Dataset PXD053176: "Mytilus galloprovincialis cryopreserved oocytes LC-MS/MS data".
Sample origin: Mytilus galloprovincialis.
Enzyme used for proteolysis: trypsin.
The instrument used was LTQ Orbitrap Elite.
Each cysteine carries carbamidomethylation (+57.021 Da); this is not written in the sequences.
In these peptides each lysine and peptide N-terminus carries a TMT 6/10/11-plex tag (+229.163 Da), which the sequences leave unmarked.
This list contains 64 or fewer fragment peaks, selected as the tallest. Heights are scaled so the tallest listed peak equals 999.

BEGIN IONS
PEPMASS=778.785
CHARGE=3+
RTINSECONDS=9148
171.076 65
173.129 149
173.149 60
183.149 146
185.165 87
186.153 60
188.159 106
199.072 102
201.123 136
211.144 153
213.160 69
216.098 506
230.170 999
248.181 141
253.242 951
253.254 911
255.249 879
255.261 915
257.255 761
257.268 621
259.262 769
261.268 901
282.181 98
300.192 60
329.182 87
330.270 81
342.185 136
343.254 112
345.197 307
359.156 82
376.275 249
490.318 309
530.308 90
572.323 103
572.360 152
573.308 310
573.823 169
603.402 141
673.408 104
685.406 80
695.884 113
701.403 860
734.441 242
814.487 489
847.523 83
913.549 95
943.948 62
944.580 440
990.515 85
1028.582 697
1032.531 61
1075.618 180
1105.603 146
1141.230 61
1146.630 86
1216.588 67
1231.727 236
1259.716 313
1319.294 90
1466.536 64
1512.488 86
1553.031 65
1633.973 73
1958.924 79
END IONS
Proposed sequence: DLDKESLMPLMLNK (confidence 99%)
PTMs: only the fixed ones | Molecular formula: C95[13C]12H183N20[15N]3O29S2 | Theoretical neutral mass: 2333.3307 Da | Matched intensity: 25% | Cleavages seen: 11 of 13 | Taxon: Mytilus galloprovincialis | Observed mass: 2333.333 Da
Matched peaks: whole tag at 230.170 | b(1) at 345.197 | y(1) at 376.275 | y(2) at 490.318 | b(5)^2 at 530.308 | b(3) at 573.308 | b(6)^2 at 573.823 | y(3) at 603.402 | b(8)^2 at 695.884 | y(4) at 734.441 | y(5) at 847.523 | y(6) at 944.580 | y(7) at 1075.618 | b(6) at 1146.630 | a(7) at 1231.727 | b(7) at 1259.716